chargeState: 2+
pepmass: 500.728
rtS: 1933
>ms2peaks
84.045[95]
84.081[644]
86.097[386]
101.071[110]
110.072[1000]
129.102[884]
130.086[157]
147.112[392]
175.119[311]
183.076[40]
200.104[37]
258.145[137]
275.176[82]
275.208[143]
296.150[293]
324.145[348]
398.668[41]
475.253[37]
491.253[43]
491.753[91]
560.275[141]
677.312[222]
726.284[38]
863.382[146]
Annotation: 147.112 y1 +K, 275.176 y2 +Q, 475.253 y4 +AE, 677.312 y6 +SD, 863.382 y7 +W, 324.145 b2 +HW, 726.284 b6, 129.102 y1-18, 130.086 y1-17, 258.145 y2-17, 296.150 a2, 84.045 E-18 immonium, 84.081 K-17 immonium, 101.071 Q immonium, 110.072 H immonium
Best match: HWSDAEQK
Est. probability: 99%
Chemical formula: C43H61N13O15
Monoisotopic mass: 999.4410 Da
Share of listed intensity explained: 79%
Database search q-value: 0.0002
Organism: Pseudomonas putida
Residues the ladder does not order: S3-D4, A5-E6

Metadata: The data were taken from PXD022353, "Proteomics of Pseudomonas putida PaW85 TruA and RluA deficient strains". The sample under study is from Pseudomonas putida KT2440. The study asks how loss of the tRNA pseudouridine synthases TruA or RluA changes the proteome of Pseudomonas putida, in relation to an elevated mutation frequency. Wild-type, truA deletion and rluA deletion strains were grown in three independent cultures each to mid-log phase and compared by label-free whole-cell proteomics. Sample conditions: strain: PaW85 (KT2440 isogenic); material: whole cells; genotype: wild type; medium: M9 glucose + casamino acids; time: mid-log phase. The protein sample was treated with trypsin for digestion. The experiment used LTQ Orbitrap XL as its mass spectrometer.